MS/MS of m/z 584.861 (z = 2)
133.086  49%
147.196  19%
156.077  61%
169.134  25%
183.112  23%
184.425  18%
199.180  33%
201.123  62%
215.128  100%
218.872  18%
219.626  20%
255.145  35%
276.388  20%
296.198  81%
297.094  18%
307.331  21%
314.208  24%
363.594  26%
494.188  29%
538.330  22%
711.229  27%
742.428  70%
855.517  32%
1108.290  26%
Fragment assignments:
- 156.077: y1
- 255.145: y2
- 538.330: y5
- 742.428: y7
- 855.517: y8
- 201.123: b2
- 314.208: b3
- 183.112: b2-H2O
- 296.198: b3-H2O
Best candidate: ISLLGFLGLVH 99%
Mods: none
Molecular formula: C57H93N13O13
Calculated mass: 1167.7016 Da
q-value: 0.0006
Protein match: Follistatin-related protein 3 (Fstl3, Q9EQC7)
Organism: Mus musculus
Observed mass: 1167.707 Da
Cleavage: one end was not made by the enzyme
Order not shown by the fragments: I1-S2, G5-F6, L7-L9

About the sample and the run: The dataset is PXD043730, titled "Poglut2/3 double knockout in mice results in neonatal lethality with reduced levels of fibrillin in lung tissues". The specimen is from Mus musculus. Protease for the digest: trypsin. Acquisition details: instrument Q Exactive, fragmentation HCD.